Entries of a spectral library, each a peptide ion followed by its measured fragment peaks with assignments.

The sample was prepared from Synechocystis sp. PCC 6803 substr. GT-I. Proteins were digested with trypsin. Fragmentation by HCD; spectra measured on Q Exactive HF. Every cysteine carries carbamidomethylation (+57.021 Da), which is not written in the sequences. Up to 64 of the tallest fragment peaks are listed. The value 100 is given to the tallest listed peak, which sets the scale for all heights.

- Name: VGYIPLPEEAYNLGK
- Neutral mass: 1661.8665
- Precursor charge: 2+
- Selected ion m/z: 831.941
1230.637	100 "y11"
320.160	97 "b3"
136.076	92 "Imm-Y"
1020.500	63 "y9"
405.249	25 "a4"
510.754	24 "y9^2"
183.149	17 "int(IP-CO)"
226.119	14
211.144	14 "int(IP)"
249.160	11
275.139	9
1027.509	8
629.360	7
615.821	6 "y11^2"
1133.586	6 "y10"
665.360	6 "y6"
594.325	6 "y5"
862.440	6
433.245	6 "b4"
817.372	6
794.405	6 "y7"
530.298	5 "b5"
1213.616	5 "y11-NH3"
961.509	5
431.260	5 "y4"
678.821	4
800.390	4
918.514	4
339.203	4
334.177	4 "int(GYI)"
115.087	4
356.146	4 "int(PEE)"
914.424	4
1031.600	4
704.290	3 "int(PEEAYN)"
1258.713	3
427.181	3 "int(PEEA)"
563.293	3
1003.471	3 "y9-NH3"
120.081	3
984.454	3
637.321	3 "int(PLPEEA)"
360.200	3
1257.716	3
628.860	3
1356.636	3
227.104	3 "int(PE)"
910.450	3
923.449	3 "y8"
590.246	3 "int(PEEAY)"
275.103	3
634.332	3
1010.486	3
1209.659	3
672.867	3 "y12^2 isotope"
218.150	3
333.127	3
819.447	3
672.364	3 "y12^2"
566.281	3 "int(PLPEE)"
502.304	3 "a5"
204.135	3 "y2"
1343.719	3 "y12"
643.381	2 "b6"
Reliability: 99%